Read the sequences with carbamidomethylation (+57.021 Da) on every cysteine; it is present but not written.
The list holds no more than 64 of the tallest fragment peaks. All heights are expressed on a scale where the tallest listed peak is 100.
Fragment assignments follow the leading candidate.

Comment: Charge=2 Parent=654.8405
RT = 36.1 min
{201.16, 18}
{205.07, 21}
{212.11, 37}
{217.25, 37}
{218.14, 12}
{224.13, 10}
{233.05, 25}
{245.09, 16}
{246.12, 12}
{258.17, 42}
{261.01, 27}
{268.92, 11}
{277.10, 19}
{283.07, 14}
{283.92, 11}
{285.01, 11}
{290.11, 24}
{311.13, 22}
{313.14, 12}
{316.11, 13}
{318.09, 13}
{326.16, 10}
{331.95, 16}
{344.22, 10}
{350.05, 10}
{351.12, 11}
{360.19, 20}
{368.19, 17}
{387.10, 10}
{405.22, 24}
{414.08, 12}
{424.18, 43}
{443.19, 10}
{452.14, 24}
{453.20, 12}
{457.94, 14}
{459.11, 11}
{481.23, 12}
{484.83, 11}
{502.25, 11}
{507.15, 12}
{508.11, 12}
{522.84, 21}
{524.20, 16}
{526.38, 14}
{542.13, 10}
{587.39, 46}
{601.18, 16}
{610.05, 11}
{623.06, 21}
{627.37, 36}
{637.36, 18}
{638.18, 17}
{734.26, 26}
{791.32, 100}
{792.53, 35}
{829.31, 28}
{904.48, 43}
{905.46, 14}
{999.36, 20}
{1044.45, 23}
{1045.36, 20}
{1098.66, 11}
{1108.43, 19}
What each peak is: 360.19 y3 +GQR, 587.39 y6 +GAV, 734.26 y7 +F, 791.32 y8 +G, 904.48 y9 +I, 526.38 y10++ +M[+15.9949], 1108.43 y11 +G, 201.16 b2 +TV, 258.17 b3 +G, 405.22 b4 +M[+15.9949], 387.10 b4-H2O, 905.46 y9 iso1
Proposed sequence: TVGM[+15.9949]IGFGAVGQR (high)
Modified residues: oxidation on M4
Theoretical neutral mass: 1307.6656 Da
Precursor mass error: +0.6 ppm
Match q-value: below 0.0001
Protein's organism: Bacillus subtilis
Precursor neutral mass: 1307.666 Da
Order not shown by the fragments: T1-V2, G8-V10, G11-R13

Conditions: Biological source: Bacillus subtilis subsp. subtilis NCIB 3610 = ATCC 6051 = DSM 10. Conditions of this sample: strain: NCIB 3610; material: pellicle biofilm cells; time: 28 h. The digest was prepared with trypsin. Fragmented by HCD. Fragment masses are of low resolution, good to about 0.5 m/z.